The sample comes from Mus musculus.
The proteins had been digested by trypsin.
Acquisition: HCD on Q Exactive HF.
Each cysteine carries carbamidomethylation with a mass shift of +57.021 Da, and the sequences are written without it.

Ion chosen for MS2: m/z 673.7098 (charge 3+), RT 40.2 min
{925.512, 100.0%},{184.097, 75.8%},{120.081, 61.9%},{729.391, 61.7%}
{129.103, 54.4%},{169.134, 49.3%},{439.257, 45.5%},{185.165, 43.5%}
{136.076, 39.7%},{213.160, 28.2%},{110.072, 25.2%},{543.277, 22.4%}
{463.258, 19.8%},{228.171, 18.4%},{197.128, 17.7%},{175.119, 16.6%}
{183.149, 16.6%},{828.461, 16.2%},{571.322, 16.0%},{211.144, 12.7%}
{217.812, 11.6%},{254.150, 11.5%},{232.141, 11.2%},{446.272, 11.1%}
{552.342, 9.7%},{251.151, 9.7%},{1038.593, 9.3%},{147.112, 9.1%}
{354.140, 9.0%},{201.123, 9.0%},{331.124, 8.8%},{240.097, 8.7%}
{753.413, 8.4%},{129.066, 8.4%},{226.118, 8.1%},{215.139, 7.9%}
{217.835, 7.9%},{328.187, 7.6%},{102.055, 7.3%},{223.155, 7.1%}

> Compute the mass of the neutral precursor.
From (m/z − 1.00728) × 3 we get 2018.108 Da.

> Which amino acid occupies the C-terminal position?
R, arginine.

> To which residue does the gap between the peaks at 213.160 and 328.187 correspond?
Gap 115.027: aspartate (D), residue mass 115.027.

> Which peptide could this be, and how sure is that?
{"VLDSGAPIK(+100.02)IPVGPETLGR": 0.99}

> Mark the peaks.
- y1, 175.119
- y2, 232.141
- y4, 446.272
- y7, 729.391
- y8, 828.461
- y9, 925.512
- y9++, 463.258
- y10, 1038.593
- b2, 213.160
- b3, 328.187
- b6, 543.277
- b8, 753.413
- a2, 185.165
- internal GAP, 226.118
- internal PVG, 254.150
- internal DSGA, 331.124
- internal PIK(+100.02), 439.257
- internal PIK(+100.02)I, 552.342
- imm E, 102.055

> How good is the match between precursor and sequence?
The error is +1.4 ppm relative to the theoretical m/z of 673.7089.